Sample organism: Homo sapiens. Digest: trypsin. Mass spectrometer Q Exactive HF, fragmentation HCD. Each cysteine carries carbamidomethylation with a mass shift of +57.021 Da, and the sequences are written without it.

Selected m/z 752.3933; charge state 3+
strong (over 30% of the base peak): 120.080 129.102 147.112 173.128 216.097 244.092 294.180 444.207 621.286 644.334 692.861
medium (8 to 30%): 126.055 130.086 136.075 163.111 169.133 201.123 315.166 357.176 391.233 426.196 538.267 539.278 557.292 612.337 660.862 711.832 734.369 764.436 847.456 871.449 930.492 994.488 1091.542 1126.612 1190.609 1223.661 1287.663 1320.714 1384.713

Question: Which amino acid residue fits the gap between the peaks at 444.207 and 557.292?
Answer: For a gap of 113.085, the match is leucine or isoleucine (L/I), with residue mass 113.084.

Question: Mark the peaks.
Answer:
- immonium F, 120.080
- y1-18, 129.102
- y1-17, 130.086
- y1, 147.112
- a2, 173.128
- b2, 201.123
- internal SQ, 216.097
- internal NE, 244.092
- y2, 294.180
- b3, 315.166
- internal INE, 357.176
- internal VPPP, 391.233
- b4-18, 426.196
- b4, 444.207
- internal PPPVM[+15.9949], 538.267
- b5-18, 539.278
- b5, 557.292
- y5, 621.286
- y12-64^2+, 660.862
- y12^2+, 692.861
- y6, 734.369
- y7, 847.456
- b8, 871.449
- y8-64, 930.492
- y8, 994.488
- y10-64, 1126.612
- y10, 1190.609
- y11-64, 1223.661
- y11, 1287.663
- y12-64, 1320.714
- y12, 1384.713

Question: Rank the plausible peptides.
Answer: SINELSQVPPPVM[+15.9949]LLPDDFK (confidence 0.99)